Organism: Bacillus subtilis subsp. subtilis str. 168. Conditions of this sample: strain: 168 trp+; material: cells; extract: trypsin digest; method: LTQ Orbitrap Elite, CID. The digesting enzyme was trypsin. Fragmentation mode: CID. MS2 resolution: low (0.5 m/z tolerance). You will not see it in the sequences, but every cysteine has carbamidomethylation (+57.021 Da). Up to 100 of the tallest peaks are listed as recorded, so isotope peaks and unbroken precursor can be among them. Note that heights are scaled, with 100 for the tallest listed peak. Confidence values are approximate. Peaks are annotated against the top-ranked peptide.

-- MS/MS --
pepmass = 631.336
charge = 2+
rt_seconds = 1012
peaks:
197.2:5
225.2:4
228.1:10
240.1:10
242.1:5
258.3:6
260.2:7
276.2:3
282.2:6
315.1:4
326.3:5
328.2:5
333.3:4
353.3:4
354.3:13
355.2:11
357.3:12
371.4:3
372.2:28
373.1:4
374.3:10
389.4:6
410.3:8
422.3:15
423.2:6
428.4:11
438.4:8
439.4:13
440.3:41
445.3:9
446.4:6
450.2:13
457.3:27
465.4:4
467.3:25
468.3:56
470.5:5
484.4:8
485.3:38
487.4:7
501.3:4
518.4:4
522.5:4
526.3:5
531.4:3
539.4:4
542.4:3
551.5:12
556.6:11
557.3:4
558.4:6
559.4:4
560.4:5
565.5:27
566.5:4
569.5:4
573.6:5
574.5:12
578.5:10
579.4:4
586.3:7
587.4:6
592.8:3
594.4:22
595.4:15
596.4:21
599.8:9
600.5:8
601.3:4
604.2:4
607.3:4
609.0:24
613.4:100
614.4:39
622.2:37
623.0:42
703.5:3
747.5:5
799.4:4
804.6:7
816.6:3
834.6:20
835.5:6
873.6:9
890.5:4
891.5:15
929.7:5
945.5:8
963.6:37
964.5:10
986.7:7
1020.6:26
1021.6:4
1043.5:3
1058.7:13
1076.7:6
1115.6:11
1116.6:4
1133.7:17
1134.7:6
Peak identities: none made
Proposed sequence: no reliable match